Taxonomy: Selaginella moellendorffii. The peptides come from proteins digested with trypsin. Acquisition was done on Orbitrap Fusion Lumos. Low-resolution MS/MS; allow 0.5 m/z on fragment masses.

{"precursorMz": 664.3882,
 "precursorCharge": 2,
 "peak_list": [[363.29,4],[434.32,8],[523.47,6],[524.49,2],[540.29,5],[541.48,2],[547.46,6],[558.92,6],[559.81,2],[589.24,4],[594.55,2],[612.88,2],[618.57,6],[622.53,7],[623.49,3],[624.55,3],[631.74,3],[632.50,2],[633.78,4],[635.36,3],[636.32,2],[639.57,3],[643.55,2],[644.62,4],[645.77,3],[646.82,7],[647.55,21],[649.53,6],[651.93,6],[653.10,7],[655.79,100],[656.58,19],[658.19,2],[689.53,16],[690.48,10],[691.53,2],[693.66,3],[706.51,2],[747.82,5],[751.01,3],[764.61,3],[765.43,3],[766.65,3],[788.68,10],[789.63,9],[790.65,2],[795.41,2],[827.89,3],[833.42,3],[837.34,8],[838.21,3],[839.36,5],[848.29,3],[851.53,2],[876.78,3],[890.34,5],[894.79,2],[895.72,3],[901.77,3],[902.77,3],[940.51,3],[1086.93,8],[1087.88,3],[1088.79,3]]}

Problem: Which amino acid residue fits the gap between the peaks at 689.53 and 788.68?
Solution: The peaks are 99.15 apart, matching valine (V) with residue mass 99.07.

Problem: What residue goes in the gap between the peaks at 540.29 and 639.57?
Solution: Observed difference: 99.28. Matching residue: valine (V). Residue mass: 99.07.

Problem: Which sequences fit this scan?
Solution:
1) QIGQLVAALATSR [0.99]

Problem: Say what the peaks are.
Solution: {"y3": 363.29, "y4": 434.32, "b5-NH3": 523.47, "b5-NH3 isotope": 524.49, "b5": 540.29, "b5 isotope": 541.48, "y5": 547.46, "y6": 618.57, "b6-NH3": 622.53, "b6-NH3 isotope": 623.49, "b6": 639.57, "precursor-H2O^2": 655.79, "y7": 689.53, "b8-NH3": 764.61, "y8": 788.68, "b9": 894.79, "y9": 901.77}